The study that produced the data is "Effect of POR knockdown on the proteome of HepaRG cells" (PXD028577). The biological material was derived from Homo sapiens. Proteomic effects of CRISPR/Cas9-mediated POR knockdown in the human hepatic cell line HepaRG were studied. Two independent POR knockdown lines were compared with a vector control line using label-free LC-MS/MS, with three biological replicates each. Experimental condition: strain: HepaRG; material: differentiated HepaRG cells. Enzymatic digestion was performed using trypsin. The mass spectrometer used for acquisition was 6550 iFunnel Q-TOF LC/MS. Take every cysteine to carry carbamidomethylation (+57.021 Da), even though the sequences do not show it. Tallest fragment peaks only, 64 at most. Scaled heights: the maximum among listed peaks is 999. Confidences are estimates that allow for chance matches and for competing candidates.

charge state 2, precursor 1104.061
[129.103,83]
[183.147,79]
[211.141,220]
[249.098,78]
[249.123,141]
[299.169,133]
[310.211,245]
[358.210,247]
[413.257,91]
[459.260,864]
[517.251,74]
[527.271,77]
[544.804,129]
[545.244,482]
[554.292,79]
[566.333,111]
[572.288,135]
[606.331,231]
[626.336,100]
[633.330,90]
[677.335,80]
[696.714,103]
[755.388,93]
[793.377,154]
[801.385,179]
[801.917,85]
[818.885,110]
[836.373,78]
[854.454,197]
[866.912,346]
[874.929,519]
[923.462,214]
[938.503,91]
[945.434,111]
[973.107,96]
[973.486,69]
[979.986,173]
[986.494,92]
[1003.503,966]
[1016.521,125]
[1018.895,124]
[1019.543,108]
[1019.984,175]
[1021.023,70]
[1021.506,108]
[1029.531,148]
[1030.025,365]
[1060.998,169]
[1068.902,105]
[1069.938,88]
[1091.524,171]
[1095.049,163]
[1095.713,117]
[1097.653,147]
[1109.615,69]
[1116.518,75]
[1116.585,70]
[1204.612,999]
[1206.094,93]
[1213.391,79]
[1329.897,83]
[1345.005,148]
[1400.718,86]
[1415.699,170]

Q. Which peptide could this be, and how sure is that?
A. HEPIGVCGQIIPWNFPLVM, probability 0.99

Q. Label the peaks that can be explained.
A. {"PI-CO internal": 183.147, "PI internal": 211.141, "b2-H2O+": 249.098, "y2+": 249.123, "GQI internal": 299.169, "PLV internal": 310.211, "FPL internal": 358.210, "y4+": 459.260, "y5+": 606.331, "b6+": 633.330, "PWNFPL internal": 755.388, "b7+": 793.377, "b14++": 801.385, "b15++": 874.929, "b16++": 923.462, "b17++": 979.986, "y8-NH3+": 986.494, "y8+": 1003.503, "b18-NH3++": 1021.023, "b18++": 1029.531, "b10+": 1091.524, "prec-H2O++": 1095.049, "y9+": 1116.585, "b11+": 1204.612}